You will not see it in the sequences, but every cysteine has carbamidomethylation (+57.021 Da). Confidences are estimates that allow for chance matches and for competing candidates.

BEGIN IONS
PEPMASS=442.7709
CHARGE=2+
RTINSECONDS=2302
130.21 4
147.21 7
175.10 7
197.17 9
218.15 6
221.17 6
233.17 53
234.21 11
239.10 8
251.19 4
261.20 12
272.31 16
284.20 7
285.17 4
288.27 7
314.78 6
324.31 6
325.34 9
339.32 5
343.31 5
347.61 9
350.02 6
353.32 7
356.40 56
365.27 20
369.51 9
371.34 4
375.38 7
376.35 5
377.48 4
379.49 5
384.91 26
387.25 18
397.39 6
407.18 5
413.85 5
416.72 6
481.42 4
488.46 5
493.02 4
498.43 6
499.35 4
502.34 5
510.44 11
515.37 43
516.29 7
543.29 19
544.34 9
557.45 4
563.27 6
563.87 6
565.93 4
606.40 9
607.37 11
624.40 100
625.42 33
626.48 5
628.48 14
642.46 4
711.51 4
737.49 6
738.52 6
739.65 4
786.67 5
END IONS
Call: FINLLHK
Estimated confidence: 0.99
Alternatives: n/a
Precursor mass error: -0.8 ppm; Intensity explained: 38%; Residues the ladder does not order: none
Peak annotations: 147.21 y1 +K; 284.20 y2 +H; 397.39 y3 +L; 510.44 y4 +L; 624.40 y5 +N; 737.49 y6 +I; 369.51 y6^2+; 261.20 b2 +FI; 488.46 b4 +NL; 738.52 b6 +LH; 130.21 y1-17; 606.40 y5-18; 607.37 y5-17; 233.17 a2; 625.42 y5 M+1

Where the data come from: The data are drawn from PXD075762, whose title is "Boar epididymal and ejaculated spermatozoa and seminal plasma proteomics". Derived from Sus scrofa domesticus. Conditions of this sample: strain: Pietrain; material: ejaculated spermatozoa; health: mature fertile; fraction: gel band 3; extract: SDS extraction, SDS-PAGE in-gel tryptic digest. The digest was prepared with trypsin. Measured on LTQ Orbitrap Velos (CID). Low-resolution MS/MS; allow 0.5 m/z on fragment masses.